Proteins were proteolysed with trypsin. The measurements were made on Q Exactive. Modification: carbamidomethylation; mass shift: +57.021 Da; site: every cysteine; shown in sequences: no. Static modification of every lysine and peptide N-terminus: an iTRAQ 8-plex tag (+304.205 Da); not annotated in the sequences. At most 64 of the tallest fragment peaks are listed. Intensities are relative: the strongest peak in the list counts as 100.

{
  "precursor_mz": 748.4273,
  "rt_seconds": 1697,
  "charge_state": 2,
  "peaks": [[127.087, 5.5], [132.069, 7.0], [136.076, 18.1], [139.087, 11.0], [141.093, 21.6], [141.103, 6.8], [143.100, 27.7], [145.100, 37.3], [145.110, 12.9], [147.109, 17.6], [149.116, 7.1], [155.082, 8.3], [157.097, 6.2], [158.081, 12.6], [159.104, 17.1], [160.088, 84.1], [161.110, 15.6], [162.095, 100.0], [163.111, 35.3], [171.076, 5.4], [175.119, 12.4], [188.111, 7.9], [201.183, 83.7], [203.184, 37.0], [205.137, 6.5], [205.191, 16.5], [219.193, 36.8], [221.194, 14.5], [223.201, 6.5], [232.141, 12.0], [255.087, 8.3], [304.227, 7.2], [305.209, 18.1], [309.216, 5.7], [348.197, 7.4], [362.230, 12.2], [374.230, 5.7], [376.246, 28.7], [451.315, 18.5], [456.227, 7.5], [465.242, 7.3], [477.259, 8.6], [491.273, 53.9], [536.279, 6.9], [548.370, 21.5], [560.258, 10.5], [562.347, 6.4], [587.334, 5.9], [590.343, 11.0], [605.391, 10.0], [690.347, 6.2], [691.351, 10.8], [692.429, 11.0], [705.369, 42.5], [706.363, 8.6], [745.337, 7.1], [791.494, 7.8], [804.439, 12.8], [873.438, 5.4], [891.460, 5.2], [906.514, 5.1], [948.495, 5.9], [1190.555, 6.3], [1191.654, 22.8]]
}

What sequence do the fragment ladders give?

From precursor m/z 748.4273 and charge 2+, the neutral mass comes to 1494.840 Da.

y series, read from the C-terminus, starting from water plus a proton (19.018):
y1 451.315: +432.297 = K(+304.21)
y2 548.370: +97.055 = P
y3 605.391: +57.021 = G
y4 692.429: +87.038 = S
y5 791.494: +99.065 = V
y6 906.514: +115.020 = D
How far from the last y ion to MH+? 589.33 = maybe E + R, or V + W, after taking off the terminal +304.21; order not shown

Reading the b ions from the N-terminus, with a proton (1.007) as the start:
b1 376.246: +375.239 = A with the terminal +304.21
b2 491.273: +115.027 = D
b3 590.343: +99.070 = V
b4 705.369: +115.026 = D
b5 804.439: +99.070 = V
b6 891.460: +87.021 = S
b7 948.495: +57.035 = G
From the final b ion to the whole peptide (MH+ minus water): 529.34 = maybe K(+304.21) + P; order not shown

Result: ADVDVSGPK, 1494.850 Da (calculated).

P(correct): 0.99
Annotated peaks: 305.209 cleaved tag; 376.246 b1; 451.315 y1; 491.273 b2; 548.370 y2; 562.347 a3; 590.343 b3; 605.391 y3; 692.429 y4; 705.369 b4; 791.494 y5; 804.439 b5; 891.460 b6; 906.514 y6; 948.495 b7